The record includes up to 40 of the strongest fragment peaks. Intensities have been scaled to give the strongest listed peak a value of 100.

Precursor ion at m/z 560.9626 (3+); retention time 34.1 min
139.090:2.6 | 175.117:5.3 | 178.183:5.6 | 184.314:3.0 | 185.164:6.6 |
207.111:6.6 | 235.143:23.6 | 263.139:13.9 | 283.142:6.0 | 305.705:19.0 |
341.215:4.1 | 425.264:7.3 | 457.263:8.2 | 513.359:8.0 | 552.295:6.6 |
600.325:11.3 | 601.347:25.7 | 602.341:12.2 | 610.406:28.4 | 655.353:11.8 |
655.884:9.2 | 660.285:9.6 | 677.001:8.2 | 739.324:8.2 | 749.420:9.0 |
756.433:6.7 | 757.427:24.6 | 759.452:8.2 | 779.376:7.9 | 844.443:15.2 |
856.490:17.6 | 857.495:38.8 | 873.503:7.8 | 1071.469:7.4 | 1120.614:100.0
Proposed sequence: DQKPYFYEPPLKR
Match probability: 0.90
PTMs: none
Molecular formula: C80H117N19O21
Monoisotopic mass: 1679.8671 Da
Error: -0.7 ppm
Intensity explained: 18%
Cleavages seen: 5 of 12
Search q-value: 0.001
Source protein: Transcription factor Adf-1 (Adf1, P05552)
Observed mass: 1679.866 Da
Peak identities:
139.090:2.6 (unassigned) | 175.117:5.3 (y1) | 178.183:5.6 (unassigned) | 184.314:3.0 (unassigned) | 185.164:6.6 (unassigned) |
207.111:6.6 (unassigned) | 235.143:23.6 (unassigned) | 263.139:13.9 (unassigned) | 283.142:6.0 (unassigned) | 305.705:19.0 (y5++) |
341.215:4.1 (unassigned) | 425.264:7.3 (unassigned) | 457.263:8.2 (unassigned) | 513.359:8.0 (y4) | 552.295:6.6 (unassigned) |
600.325:11.3 (unassigned) | 601.347:25.7 (unassigned) | 602.341:12.2 (unassigned) | 610.406:28.4 (y5) | 655.353:11.8 (y10++) |
655.884:9.2 (unassigned) | 660.285:9.6 (unassigned) | 677.001:8.2 (unassigned) | 739.324:8.2 (unassigned) | 749.420:9.0 (unassigned) |
756.433:6.7 (unassigned) | 757.427:24.6 (unassigned) | 759.452:8.2 (unassigned) | 779.376:7.9 (b6) | 844.443:15.2 (unassigned) |
856.490:17.6 (unassigned) | 857.495:38.8 (unassigned) | 873.503:7.8 (unassigned) | 1071.469:7.4 (b8) | 1120.614:100.0 (unassigned)

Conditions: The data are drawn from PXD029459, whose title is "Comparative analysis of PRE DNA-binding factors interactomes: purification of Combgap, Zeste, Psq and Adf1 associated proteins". Organism: Drosophila melanogaster. Experimental condition: strain: S2 cells; material: nuclear extract; extract: immunoprecipitation eluate. Protein cleavage by trypsin. These spectra were measured on Orbitrap Fusion Lumos.